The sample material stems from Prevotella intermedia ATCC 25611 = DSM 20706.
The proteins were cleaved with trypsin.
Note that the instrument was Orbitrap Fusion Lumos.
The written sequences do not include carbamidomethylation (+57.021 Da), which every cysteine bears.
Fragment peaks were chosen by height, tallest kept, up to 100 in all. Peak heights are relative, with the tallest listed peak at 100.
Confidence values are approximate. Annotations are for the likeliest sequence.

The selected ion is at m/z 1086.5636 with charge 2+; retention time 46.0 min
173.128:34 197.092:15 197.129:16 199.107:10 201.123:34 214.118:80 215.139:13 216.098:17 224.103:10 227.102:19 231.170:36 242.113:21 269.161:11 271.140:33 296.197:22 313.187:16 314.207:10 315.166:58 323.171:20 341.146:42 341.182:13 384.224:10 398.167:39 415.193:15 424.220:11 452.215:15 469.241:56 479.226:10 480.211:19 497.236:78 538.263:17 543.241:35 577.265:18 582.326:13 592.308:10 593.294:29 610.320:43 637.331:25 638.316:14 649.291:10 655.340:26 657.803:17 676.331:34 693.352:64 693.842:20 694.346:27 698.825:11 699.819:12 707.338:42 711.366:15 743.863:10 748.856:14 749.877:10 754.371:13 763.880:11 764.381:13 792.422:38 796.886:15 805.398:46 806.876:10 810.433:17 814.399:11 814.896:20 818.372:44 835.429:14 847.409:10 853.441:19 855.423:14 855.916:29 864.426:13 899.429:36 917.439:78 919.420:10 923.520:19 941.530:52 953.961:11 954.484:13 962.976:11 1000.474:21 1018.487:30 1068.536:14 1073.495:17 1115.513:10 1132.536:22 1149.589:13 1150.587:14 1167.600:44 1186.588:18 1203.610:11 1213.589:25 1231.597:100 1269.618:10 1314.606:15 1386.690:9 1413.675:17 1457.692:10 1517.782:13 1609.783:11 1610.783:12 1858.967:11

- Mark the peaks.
  231.170 is y2 | 941.530 is y9 | 1517.782 is y14 | 214.118 is b2 | 315.166 is b3 | 469.241 is b5 | 655.340 is b7 | 1132.536 is b11 | 1231.597 is b12 | 1457.692 is b14 | 314.207 is y3-H2O | 923.520 is y9-H2O | 197.092 is b2-NH3 | 452.215 is b5-NH3 | 538.263 is b6-H2O | 637.331 is b7-H2O | 638.316 is b7-NH3 | 1068.536 is b11-CH4SO | 1115.513 is b11-NH3 | 1167.600 is b12-CH4SO | 1213.589 is b12-H2O | 962.976 is b19-NH3 2+ | 1203.610 is a12 | 224.103 is PGS-H2O internal | 242.113 is PGS internal | 271.140 is NGV internal | 341.146 is PEN internal | 341.182 is PGSV internal | 384.224 is NGVL internal | 398.167 is PENG internal | 497.236 is PENGV internal | 543.241 is PGSVSD internal | 610.320 is PENGVL internal

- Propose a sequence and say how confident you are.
  VNTPGSVSDM[Oxidation]KVPENGVLTVL
ID confidence: very high
Other contenders: none